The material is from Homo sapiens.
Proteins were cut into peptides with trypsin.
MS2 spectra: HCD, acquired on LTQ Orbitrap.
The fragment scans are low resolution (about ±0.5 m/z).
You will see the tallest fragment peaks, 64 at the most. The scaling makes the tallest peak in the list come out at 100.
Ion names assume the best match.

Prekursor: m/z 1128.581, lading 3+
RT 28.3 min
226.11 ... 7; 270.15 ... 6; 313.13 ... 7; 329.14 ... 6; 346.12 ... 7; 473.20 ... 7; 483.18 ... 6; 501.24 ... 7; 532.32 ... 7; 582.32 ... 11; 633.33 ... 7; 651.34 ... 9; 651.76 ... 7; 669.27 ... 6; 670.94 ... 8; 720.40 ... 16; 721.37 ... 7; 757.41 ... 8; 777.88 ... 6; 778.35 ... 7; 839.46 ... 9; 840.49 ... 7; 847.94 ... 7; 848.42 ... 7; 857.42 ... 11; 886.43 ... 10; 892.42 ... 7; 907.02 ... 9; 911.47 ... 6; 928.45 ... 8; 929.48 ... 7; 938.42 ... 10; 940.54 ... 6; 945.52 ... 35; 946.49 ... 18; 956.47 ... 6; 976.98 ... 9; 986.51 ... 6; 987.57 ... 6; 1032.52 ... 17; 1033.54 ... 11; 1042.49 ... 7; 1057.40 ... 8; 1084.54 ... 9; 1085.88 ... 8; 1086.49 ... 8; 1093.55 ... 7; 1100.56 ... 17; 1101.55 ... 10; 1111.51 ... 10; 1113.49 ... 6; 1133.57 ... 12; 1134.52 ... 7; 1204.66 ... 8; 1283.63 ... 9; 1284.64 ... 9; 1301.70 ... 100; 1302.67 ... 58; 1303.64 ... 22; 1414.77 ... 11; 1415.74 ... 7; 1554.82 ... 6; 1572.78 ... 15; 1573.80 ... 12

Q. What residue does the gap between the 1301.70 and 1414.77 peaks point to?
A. The distance between the peaks is 113.07, which fits the residue mass of leucine or isoleucine (L/I), 113.08.

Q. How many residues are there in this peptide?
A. Length: 34 residues.

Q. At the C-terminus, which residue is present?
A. That is lysine (K).

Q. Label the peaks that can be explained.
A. 1301.70 y13, 1302.67 y13 13C, 945.52 y9, 946.49 y9 13C, 1032.52 y10, 720.40 y7, 1572.78 y16, 1133.57 y11, 1573.80 y16 13C, 857.42 b17^2, 1414.77 y14, 1033.54 y10 13C, 1111.51 b11, 886.43 b8, 1283.63 y13-H2O, 976.98 b20-NH3^2 or b20-H2O^2, 1086.49 y22^2, 757.41 b7, 670.94 b13^2, 1204.66 y12, 928.45 y9-NH3, 1134.52 y11 13C, 1415.74 y14 13C, 346.12 y3, 721.37 y7 13C, 501.24 b5, 633.33 y6, 847.94 b17-H2O^2, 532.32 y5, 1093.55 b11-H2O, 848.42 y8, 1042.49 b21^2, 329.14 y3-NH3, 483.18 b5-H2O

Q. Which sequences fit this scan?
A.
1) ISDGKKQEGPATQVDSAVGTLPATSPQSTSVQAK	99%

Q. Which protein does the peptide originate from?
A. Isoform 6 of Treacle protein (TCOF1, Q13428-6), residues 1049 to 1082.

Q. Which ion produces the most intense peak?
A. Peak m/z 1301.70 -> y13: the last 13 residues (PATSPQSTSVQAK), charge 1+.

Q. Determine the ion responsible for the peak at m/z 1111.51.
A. The m/z 1111.51 peak is b11, meaning the first 11 residues (ISDGKKQEGPA), charge 1+.